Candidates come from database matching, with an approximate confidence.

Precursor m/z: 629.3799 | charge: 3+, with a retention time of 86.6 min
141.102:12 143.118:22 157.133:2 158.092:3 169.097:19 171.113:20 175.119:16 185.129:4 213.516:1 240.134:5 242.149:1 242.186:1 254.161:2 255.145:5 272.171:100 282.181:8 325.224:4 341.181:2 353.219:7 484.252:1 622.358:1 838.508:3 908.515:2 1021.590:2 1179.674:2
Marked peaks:
  175.119 y1 +R
  272.171 y2 +P
  484.252 y4 +PD
  838.508 y7 +LLK
  1179.674 y11
  171.113 b2 +AV
  242.149 b3 +A
  158.092 y1-NH3
  254.161 y2-H2O
  255.145 y2-NH3
  143.118 a2
  141.102 AP-CO internal
  157.133 AL-CO internal
  169.097 AP internal
  185.129 AL internal
  240.134 APA internal
  242.186 LK internal
  282.181 PAL internal
  341.181 KPD internal
  353.219 APAL internal
Suggested sequence: AVAPALALGNAVLLKPDPR (confidence 0.90)
Modified residues: none | Elemental formula: C86H148N24O23 | Mass error: +1.6 ppm | Matched intensity: 96% | Bonds covered: 7 of 18 | Measured neutral mass: 1885.118 Da | Order taken from the database: A1-V2, P4-L8, G9-V12, L13-K15, P16-D17

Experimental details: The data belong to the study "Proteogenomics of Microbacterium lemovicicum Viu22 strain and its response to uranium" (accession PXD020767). Species: Microbacterium sp. LEw-1055. Recorded for this sample: strain: Viu22. The proteins had been digested by trypsin. Recorded on Q Exactive HF.